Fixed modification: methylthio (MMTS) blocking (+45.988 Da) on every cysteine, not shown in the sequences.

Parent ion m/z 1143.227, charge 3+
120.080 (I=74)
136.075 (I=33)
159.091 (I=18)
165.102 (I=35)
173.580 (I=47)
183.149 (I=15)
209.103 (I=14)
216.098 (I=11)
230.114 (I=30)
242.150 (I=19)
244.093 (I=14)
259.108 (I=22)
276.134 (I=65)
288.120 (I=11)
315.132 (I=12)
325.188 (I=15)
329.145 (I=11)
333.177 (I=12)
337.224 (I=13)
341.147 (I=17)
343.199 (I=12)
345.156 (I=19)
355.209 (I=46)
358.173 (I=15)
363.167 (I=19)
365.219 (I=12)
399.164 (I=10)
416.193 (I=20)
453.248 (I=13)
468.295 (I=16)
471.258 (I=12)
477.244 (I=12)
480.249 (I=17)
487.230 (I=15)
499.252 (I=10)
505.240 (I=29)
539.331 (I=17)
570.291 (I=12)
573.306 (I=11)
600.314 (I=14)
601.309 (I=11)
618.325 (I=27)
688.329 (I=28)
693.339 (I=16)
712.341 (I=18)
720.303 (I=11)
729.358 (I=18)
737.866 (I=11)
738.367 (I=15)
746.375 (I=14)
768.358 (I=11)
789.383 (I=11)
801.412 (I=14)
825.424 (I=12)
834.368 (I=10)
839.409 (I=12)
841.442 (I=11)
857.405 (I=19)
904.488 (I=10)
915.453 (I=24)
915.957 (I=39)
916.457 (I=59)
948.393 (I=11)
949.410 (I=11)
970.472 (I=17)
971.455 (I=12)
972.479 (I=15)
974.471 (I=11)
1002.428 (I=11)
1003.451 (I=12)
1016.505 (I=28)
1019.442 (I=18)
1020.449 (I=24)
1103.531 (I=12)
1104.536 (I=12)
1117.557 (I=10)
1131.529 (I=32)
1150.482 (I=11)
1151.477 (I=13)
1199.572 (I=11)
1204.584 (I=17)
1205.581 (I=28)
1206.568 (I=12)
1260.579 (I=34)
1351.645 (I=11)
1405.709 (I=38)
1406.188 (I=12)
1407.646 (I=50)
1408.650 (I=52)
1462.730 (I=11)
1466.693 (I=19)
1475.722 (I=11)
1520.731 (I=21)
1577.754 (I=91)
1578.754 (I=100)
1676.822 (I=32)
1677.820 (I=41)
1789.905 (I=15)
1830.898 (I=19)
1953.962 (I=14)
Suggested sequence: FQSAAIGALQEASEAYLVGLFEDTNLCAIHAK via the M+1 peak
Chance of being right: 80%
Close rivals: FQSAAIGALQ(deam)EASEAYLVGLFEDTNLCAIHAK - 10%
The extra dalton could be deamidation or an isotope peak.
Ion assignments (top candidate): 1578.754 [y(14) 13C], 1577.754 [y(14)], 120.080 [imm. F], 276.134 [b(2)], 916.457 [y(8) 13C], 1408.650 [y(12) 13C], 1407.646 [y(12)], 355.209 [y(3)], 1677.820 [y(15) 13C], 1260.579 [y(11)], 136.075 [imm. Y], 1676.822 [y(15)], 1131.529 [y(10)], 230.114 [SAA internal], 505.240 [b(5)], 688.329 [y(6)], 1016.505 [y(9)], 618.325 [b(6)], 915.453 [y(8)], 259.108 [b(2)-NH3], 1520.731 [y(13)], 416.193 [b(4)-H2O], 363.167 [b(3)], 242.150 [LQ internal], 345.156 [b(3)-H2O], 729.358 [b(8)-NH3], 539.331 [y(5)], 468.295 [y(4)], 358.173 [QSAA internal], 487.230 [b(5)-H2O], 1789.905 [y(16)], 600.314 [b(6)-H2O], 746.375 [b(8)], 801.412 [y(7)], 209.103 [HA internal], 343.199 [SAAI internal], 477.244 [a(5)], 329.145 [QEA internal], 789.383 [y(14)^2], 288.120 [EAS internal], 601.309 [b(6)-NH3], 216.098 [QS internal]

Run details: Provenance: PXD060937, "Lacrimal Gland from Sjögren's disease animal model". Sample species: Mus musculus. The sample: material: lacrimal gland; strain: NOR/LtJ (NOD-derived); health: Sjögren's disease model (dry eye); time: 38 weeks of age; extract: urea lysate, S-Trap tryptic digest. The enzyme used for digestion was trypsin. MS2 spectra: HCD, acquired on Orbitrap Fusion ETD.